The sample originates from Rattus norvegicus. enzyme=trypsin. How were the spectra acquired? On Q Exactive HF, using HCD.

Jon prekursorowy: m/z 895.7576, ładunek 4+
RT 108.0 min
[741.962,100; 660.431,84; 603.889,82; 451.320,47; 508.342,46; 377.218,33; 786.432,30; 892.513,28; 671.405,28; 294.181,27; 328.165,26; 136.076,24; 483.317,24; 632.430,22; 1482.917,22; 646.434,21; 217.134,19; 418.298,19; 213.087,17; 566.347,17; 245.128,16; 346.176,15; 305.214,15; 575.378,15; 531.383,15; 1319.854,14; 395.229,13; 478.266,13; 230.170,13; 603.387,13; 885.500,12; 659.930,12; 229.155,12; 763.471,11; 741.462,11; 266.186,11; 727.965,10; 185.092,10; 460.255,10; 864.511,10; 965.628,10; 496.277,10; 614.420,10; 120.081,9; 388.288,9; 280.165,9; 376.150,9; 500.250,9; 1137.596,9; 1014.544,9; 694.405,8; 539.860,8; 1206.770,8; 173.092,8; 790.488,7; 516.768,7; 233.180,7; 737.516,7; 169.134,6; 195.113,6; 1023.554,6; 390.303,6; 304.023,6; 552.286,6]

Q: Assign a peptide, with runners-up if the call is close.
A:
1) (tmtpro)-K(tmtpro)IDIAGIYPPVTTPFTATAEVDYGK(tmtpro) | secure, 99%

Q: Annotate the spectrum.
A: 741.962 b8++, 660.431 b7++, 603.889 b6++, 451.320 y1, 508.342 y2, 786.432 y4, 671.405 y3, 294.181 int. PPV, 328.165 int. TPF-H2O, 136.076 Imm-Y, 483.317 b3++, 1482.917 b8, 217.134 int. PF-CO, 245.128 int. PF, 346.176 int. TPF, 305.214 tag ion, 575.378 b5++, 1319.854 b7, 395.229 int. PPVT, 885.500 y5, 965.628 b3, 496.277 int. PPVTT, 120.081 Imm-F, 1014.544 y6, 539.860 b4++, 1206.770 b6, 173.092 int. TA, 790.488 b9++, 737.516 b1, 195.113 int. PP

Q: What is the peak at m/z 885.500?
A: m/z 885.500 corresponds to y5, i.e. the last 5 residues (VDYGK), charge 1+.

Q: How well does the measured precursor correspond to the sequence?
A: Calculated m/z 895.7587 implies an error of -1.2 ppm.